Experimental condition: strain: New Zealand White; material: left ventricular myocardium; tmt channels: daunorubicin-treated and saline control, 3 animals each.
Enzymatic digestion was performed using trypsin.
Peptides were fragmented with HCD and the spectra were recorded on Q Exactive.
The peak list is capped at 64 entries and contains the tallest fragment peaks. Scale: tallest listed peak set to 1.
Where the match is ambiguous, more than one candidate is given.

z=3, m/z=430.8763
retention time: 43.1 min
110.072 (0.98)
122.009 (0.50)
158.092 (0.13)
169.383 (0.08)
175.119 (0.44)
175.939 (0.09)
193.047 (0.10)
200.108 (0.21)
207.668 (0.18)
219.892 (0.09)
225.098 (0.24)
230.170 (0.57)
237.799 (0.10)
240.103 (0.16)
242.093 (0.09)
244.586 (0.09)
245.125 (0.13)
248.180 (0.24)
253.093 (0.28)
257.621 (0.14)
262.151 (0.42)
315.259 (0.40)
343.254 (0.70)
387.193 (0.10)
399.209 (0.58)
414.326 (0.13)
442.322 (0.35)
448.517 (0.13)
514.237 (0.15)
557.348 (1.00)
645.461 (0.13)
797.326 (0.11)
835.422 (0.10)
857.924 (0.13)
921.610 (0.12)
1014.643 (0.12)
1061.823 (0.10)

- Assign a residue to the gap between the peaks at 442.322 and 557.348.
  Gap 115.026: aspartate (D), residue mass 115.027.

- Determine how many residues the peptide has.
  Length: 9 residues.

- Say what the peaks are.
  175.119 y1 +R, 262.151 y2 +S, 399.209 y3 +H, 200.108 y3^2, 514.237 y4 +D, 257.621 y4^2, 343.254 b1 +(tmt)-L, 442.322 b2 +V, 557.348 b3 +D, 158.092 y1-NH3, 245.125 y2-NH3, 315.259 a1, 414.326 a2, 225.098 HS internal, 253.093 DH internal, 110.072 immonium H, 230.170 cleaved tag

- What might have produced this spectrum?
  (tmt)-LVDC(mmts)ADHSR
Match confidence: firm, 99%

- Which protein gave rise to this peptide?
  small monomeric GTPase (SAR1A, G1SM05), residues 99 to 107.

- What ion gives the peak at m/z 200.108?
  Assignment for m/z 200.108: y3^2, i.e. the last 3 residues (HSR), charge 2+.

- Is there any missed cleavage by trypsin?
  Zero missed sites.